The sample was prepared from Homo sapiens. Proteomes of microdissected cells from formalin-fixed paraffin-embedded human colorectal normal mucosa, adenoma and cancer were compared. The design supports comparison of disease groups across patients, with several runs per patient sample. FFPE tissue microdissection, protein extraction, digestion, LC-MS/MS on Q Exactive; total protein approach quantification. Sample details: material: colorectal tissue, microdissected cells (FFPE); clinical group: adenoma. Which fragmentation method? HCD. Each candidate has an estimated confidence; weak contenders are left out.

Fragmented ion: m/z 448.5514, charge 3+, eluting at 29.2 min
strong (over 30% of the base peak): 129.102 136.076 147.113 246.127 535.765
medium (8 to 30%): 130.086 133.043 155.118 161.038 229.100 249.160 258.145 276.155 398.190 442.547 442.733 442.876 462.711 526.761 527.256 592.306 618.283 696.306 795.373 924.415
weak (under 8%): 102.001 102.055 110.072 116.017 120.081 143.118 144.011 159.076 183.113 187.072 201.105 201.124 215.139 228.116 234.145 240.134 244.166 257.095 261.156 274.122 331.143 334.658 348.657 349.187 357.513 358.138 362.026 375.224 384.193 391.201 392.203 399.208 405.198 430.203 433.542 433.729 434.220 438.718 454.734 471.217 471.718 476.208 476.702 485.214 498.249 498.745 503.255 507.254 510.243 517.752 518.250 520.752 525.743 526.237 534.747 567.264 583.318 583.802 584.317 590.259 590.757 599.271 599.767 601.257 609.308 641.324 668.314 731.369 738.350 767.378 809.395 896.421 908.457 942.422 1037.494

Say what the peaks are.
- immonium E, 102.055
- immonium H, 110.072
- y1-H2O, 129.102
- y1-NH3, 130.086
- a1, 133.043
- y1, 147.113
- internal-GE-CO, 159.076
- internal-GE, 187.072
- a2, 246.127
- y2-H2O, 258.145
- b2, 274.122
- y2, 276.155
- b3, 331.143
- y9+++, 357.513
- y3, 375.224
- internal-GESR, 430.203
- y7-H2O++, 433.729
- y7-NH3++, 434.220
- precursor-H2O+++, 442.547
- y7++, 442.733
- precursor-NH3+++, 442.876
- b8-H2O++, 476.208
- b8-NH3++, 476.702
- b8++, 485.214
- y8-H2O++, 498.249
- y8-NH3++, 498.745
- y8++, 507.254
- internal-ESRH, 510.243
- b9-H2O++, 525.743
- b9-NH3++, 526.237
- y9-H2O++, 526.761
- y9-NH3++, 527.256
- b9++, 534.747
- y9++, 535.765
- b10-H2O++, 590.259
- b10-NH3++, 590.757
- y10++, 592.306
- b10++, 599.271
- b10++ isotope, 599.767
- y5, 641.324

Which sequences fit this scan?
C(+57.02)LGESRHEVEK (confidence 99%)